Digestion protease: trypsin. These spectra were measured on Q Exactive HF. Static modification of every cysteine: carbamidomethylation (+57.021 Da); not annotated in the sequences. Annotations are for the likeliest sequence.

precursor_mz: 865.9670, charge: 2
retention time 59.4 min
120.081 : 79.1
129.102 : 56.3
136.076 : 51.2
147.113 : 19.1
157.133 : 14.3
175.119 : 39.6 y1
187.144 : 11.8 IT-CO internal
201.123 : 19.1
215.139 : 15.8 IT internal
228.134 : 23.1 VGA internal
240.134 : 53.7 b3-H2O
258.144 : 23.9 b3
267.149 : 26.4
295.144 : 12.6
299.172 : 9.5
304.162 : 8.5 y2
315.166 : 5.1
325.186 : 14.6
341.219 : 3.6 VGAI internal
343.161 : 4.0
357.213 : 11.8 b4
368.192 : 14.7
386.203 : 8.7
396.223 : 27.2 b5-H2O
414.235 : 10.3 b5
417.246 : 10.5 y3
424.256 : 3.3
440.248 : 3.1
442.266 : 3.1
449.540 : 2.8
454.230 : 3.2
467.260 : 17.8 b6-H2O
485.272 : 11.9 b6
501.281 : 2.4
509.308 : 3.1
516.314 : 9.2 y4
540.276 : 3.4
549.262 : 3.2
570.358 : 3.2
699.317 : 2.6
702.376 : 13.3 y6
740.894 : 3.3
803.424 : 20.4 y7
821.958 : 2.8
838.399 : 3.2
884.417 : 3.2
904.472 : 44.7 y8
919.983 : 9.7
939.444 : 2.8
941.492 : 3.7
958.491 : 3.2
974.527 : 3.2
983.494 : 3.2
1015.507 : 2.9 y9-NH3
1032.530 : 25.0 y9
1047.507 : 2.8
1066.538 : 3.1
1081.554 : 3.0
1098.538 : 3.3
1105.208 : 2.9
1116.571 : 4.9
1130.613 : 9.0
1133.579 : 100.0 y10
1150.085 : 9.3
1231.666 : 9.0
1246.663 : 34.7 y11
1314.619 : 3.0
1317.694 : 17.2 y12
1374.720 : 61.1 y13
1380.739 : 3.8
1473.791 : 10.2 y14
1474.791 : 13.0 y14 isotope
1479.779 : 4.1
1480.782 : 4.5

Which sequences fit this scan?
1. ASVVGAITQTTGEVLER, 99%